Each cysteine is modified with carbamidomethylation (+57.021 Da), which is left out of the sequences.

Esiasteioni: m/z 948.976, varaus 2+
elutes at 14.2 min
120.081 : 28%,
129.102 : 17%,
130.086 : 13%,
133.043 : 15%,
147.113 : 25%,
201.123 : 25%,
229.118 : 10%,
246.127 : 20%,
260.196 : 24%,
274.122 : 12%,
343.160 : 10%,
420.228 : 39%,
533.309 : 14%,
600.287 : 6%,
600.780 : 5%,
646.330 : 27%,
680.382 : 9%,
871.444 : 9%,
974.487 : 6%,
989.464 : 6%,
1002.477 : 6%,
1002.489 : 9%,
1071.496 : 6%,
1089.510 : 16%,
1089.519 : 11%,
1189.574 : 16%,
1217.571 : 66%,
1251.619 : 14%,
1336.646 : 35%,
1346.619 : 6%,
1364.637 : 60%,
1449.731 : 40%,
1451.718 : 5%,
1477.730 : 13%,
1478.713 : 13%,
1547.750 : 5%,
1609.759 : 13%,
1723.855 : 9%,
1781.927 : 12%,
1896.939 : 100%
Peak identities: y1 +K = 147.113, y2 +L = 260.196, y3 +C = 420.228, y4 +L = 533.309, y5 +F = 680.382, y10 = 1251.619, y14 = 1781.927, b2 +DI = 229.118, b3 +N = 343.160, b5 +FR = 646.330, b7 +PQ = 871.444, b8 +M = 1002.477, b9 +S = 1089.519, b10 +Q = 1217.571, b11 +F = 1364.637, b12 +L = 1477.730, y1-H2O = 129.102, y1-NH3 = 130.086, b9-H2O = 1071.496, b10-H2O 2+ = 600.287, b10-NH3 2+ = 600.780, b11-H2O = 1346.619, a2 = 201.123, a8 = 974.487, a10 = 1189.574, a11 = 1336.646, a12 = 1449.731, precursor = 1896.939, int(LC-CO) = 246.127, int(LC) = 274.122, F immonium = 120.081, C(cam) immonium = 133.043
Leading candidate: DINFRPQMSQFLCLK
ID confidence: 99%
PTMs: only the fixed ones | Molecular formula: C84H133N23O23S2 | Backbone bonds with an ion: 12 of 14 | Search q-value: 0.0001 | Precursor neutral mass: 1895.937 Da | Stretches of unproven order: F4-R5, P6-Q7

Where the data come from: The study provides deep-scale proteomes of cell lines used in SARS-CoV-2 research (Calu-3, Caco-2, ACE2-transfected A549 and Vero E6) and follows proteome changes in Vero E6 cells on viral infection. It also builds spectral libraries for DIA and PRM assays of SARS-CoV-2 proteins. The proteins underwent trypsin digestion. The experiment used Orbitrap Fusion Lumos as its mass spectrometer.